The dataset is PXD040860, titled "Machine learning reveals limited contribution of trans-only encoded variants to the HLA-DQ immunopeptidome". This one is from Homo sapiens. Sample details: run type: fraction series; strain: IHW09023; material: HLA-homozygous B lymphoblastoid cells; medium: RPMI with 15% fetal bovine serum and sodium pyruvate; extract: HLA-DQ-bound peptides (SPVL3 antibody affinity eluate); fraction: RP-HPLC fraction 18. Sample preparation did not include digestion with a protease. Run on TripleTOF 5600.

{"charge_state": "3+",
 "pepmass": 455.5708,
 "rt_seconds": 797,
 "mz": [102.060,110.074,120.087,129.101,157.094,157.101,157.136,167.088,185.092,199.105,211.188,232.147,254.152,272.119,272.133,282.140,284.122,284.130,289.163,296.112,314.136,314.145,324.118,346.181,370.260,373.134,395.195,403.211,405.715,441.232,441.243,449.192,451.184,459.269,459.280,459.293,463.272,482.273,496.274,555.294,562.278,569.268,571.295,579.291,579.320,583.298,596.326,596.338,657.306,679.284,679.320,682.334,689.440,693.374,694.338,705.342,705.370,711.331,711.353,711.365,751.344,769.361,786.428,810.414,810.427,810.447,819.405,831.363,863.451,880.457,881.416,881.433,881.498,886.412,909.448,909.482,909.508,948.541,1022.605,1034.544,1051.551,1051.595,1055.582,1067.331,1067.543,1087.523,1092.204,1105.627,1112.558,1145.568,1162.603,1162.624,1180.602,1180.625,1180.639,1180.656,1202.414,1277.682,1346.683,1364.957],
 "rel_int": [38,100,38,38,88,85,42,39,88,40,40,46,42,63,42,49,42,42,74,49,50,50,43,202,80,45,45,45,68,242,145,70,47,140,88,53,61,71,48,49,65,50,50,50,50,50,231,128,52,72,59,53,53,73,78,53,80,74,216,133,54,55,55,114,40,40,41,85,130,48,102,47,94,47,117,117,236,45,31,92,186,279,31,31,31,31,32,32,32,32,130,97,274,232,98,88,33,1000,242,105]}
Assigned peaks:
| m/z | ion |
|---|---|
| 289.163 | y2 +RN |
| 346.181 | y3 +G |
| 459.269 | y4 +L |
| 596.326 | y5 +H |
| 711.353 | y6 +D |
| 810.427 | y7 +V |
| 405.715 | y7²⁺ |
| 441.232 | y8²⁺ +A |
| 1051.551 | y10 +GI |
| 1180.602 | y11 +E |
| 1277.682 | y12 +P |
| 185.092 | b2 +SP |
| 314.136 | b3 +E |
| 769.361 | b8 |
| 272.133 | y2-NH3 |
| 579.291 | y5-NH3 |
| 694.338 | y6-NH3 |
| 863.451 | y8-H2O |
| 1034.544 | y10-NH3 |
| 1162.603 | y11-H2O |
| 751.344 | b8-H2O |
| 157.094 | a2 |
| 284.122 | internal-PEG |
| 110.074 | H immonium |
ID: SPEGIAVDHLGRN (0.99)
Precursor error: +4.5 ppm
From protein: Nidogen-1 (NID1, P14543)
Species: Homo sapiens